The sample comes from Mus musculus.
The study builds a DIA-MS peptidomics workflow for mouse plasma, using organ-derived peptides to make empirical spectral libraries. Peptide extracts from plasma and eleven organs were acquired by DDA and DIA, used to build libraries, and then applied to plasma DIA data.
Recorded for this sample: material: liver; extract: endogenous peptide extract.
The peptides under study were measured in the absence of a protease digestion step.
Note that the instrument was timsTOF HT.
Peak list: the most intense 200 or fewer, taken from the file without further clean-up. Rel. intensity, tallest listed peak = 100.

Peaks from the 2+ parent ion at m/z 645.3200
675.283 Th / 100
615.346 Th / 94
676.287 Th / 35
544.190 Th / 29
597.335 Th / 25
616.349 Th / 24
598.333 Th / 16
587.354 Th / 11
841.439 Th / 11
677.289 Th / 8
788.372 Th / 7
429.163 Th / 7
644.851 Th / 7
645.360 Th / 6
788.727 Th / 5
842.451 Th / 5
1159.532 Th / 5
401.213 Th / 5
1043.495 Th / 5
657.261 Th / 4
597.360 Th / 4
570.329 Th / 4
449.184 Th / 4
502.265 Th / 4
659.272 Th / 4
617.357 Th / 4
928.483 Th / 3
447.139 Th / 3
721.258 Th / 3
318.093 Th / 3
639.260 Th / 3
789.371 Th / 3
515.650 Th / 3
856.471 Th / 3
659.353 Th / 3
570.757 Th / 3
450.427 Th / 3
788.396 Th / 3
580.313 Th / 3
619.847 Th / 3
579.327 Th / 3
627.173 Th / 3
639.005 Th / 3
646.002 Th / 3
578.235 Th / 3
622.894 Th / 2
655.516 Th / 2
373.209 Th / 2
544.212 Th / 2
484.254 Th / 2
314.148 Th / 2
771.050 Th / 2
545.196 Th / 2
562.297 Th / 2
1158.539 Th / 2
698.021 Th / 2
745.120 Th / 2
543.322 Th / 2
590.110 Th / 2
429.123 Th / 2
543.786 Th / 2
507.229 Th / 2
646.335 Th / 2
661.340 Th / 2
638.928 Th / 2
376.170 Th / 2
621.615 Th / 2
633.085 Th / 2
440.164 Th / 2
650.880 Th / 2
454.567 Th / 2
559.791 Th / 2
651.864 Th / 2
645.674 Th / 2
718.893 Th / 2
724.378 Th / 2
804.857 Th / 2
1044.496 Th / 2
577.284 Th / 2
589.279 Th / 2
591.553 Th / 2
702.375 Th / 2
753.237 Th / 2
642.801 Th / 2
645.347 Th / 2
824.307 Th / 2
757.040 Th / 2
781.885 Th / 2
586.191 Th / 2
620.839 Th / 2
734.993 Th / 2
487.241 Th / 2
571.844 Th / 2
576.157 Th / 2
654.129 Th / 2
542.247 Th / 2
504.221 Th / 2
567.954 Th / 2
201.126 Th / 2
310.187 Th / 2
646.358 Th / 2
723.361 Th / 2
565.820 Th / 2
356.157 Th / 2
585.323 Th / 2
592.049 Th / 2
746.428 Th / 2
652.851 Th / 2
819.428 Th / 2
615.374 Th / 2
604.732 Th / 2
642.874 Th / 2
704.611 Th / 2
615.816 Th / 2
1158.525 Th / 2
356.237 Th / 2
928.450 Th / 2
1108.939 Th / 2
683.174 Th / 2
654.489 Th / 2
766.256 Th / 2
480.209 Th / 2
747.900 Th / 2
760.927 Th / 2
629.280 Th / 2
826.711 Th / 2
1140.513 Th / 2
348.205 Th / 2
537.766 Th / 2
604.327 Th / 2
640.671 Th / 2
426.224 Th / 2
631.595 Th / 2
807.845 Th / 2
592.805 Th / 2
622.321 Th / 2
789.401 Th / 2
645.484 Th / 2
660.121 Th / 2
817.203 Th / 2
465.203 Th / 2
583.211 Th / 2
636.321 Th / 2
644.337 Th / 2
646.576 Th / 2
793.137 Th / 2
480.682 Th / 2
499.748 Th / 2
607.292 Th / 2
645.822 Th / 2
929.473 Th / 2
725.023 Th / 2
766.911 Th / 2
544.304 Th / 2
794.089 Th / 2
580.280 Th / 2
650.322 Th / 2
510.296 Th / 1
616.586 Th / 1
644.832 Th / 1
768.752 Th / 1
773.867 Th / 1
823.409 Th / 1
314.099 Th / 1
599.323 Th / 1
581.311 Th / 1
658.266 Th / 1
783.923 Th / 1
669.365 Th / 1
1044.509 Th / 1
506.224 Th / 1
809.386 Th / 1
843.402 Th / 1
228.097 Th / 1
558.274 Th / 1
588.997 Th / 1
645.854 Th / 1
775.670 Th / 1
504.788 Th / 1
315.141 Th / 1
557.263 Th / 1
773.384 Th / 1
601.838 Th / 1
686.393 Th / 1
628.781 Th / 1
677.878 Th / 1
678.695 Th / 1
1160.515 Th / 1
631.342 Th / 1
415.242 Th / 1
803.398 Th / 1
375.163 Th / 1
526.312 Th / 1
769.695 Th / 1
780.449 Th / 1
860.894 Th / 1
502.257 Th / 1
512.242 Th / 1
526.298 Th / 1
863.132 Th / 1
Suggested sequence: KNSATIPESDDL, firm, 99%
PTMs: none; Molecular formula: C53H88N14O23; Intensity explained: 57%; Protein match: Histidine ammonia-lyase (Hal, P35492); Position in protein: 646-657
Fragment assignments: 449.184 y4, 578.235 y5 +E, 675.283 y6 +P, 788.372 y7 +I, 401.213 b4, 502.265 b5 +T, 615.346 b6 +I, 841.439 b8 +PE, 928.483 b9 +S, 1043.495 b10 +D, 1158.525 b11 +D, 657.261 y6-H2O, 484.254 b5-H2O, 597.335 b6-H2O, 1140.513 b11-H2O, 570.757 b11-H2O 2+, 587.354 a6, 636.321 precursor-H2O 2+, 318.093 int. SDD, 373.209 int. SATI, 429.163 int. PESD, 447.139 int. ESDD, 544.190 int. PESDD, 545.196 int. PESDD iso1, 598.333 b6-H2O iso1, 616.349 b6 iso1, 617.357 b6 iso2, 658.266 y6-H2O iso1, 676.287 y6 iso1, 677.289 y6 iso2, 789.371 y7 iso1, 1044.496 b10 iso1